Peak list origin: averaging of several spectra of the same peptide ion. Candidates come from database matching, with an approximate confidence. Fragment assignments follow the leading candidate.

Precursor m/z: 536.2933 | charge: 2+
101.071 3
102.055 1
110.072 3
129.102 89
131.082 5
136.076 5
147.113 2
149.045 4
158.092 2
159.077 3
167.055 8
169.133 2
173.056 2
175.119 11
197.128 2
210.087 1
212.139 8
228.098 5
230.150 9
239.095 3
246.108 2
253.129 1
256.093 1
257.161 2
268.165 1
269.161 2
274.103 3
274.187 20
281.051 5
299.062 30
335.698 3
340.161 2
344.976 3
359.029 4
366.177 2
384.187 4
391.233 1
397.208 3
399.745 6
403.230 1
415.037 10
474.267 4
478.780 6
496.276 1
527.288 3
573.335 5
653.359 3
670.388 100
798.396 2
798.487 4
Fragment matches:
- 175.119: y1
- 274.187: y2
- 403.230: y3
- 474.267: y4
- 573.335: y5
- 670.388: y6
- 335.698: y6++
- 798.487: y7
- 399.745: y7++
- 478.780: y9++
- 173.056: b2
- 274.103: b3
- 798.396: b8
- 158.092: y1-NH3
- 257.161: y2-NH3
- 653.359: y6-NH3
- 391.233: y7-NH3++
- 256.093: b3-H2O
- 384.187: b4-H2O
- 246.108: a3
- 527.288: parent-H2O++
- 131.082: internal GT-CO
- 159.077: internal GT
- 169.133: internal PV-CO
- 197.128: internal PV
- 212.139: internal TK-H2O
- 230.150: internal TK
- 268.165: internal PVA
- 397.208: internal PVAE
- 496.276: internal PVAEV
- 102.055: E immonium
Likeliest peptide: DGTKPVAEVR (99%)
Modifications: none | Theoretical neutral mass: 1070.5720 Da | Matched intensity: 55% | Backbone bonds with an ion: 9 of 9 | Organism: Escherichia coli | Stretches of unproven order: none

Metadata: The sample is from Escherichia coli. Fragmentation method: HCD.